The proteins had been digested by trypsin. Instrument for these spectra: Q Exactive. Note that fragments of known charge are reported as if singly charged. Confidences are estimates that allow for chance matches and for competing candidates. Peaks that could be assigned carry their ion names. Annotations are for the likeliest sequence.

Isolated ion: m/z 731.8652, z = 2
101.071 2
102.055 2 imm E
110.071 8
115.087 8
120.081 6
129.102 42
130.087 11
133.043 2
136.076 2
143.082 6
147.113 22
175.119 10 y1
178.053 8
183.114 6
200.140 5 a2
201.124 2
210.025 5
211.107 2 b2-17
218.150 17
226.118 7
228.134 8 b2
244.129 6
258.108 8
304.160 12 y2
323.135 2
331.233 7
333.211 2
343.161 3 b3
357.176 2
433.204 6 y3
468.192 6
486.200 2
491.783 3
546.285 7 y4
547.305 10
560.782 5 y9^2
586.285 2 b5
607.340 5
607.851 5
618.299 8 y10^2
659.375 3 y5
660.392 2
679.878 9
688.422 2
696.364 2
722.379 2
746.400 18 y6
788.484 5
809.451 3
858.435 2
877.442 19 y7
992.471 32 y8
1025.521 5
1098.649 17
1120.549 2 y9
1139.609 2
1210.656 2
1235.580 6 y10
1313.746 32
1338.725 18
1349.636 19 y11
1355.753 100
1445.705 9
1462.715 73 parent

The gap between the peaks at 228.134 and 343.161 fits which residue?
The difference is 115.027, which corresponds to aspartate (D), residue mass 115.027.

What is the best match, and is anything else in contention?
LNDKDMSLLEER, probability 99%

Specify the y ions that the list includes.
y1, y2, y3, y4, y5, y6, y7, y8, y9, y10 and y11.